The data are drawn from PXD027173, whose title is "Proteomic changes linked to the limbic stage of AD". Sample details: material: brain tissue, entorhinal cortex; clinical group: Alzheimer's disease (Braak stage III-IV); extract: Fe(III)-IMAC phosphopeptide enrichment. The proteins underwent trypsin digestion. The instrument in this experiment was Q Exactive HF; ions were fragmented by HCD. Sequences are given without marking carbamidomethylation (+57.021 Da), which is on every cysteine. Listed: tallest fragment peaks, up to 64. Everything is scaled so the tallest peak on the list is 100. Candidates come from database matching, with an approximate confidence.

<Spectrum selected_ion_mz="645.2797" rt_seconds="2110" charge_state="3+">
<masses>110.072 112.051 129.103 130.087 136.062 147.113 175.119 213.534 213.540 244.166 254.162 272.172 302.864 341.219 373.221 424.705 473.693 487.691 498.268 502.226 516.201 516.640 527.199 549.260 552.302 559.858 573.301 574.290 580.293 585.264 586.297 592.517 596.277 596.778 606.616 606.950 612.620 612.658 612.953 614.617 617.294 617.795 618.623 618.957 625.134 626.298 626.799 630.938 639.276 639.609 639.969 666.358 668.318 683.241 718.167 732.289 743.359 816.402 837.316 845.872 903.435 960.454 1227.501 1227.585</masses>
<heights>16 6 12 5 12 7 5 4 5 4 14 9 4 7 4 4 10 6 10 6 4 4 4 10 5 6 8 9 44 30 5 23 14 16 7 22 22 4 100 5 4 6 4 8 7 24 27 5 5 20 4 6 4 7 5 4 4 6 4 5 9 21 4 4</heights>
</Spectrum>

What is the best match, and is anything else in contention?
{"TERDT(+79.97)PGHGSGWAETPR": 0.98}

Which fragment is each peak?
585.264: b5-H3PO4, 626.799: y12²⁺ M+1, 626.298: y12²⁺, 612.620: parent-H3PO4³⁺, 960.454: y9, 639.609: parent-NH3³⁺, 110.072: imm(H), 254.162: y2-H2O, 549.260: y10²⁺, 272.172: y2, 903.435: y8, 573.301: y5, 683.241: b5, 816.402: y7, 487.691: b8²⁺, 502.226: b4, 639.276: parent-H2O³⁺, 175.119: y1, 617.294: y12-H2O²⁺, 516.201: b9²⁺, 837.316: b7, 373.221: y3

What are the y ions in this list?
y1, y2, y3, y5, y7, y8, y9, y10 and y12.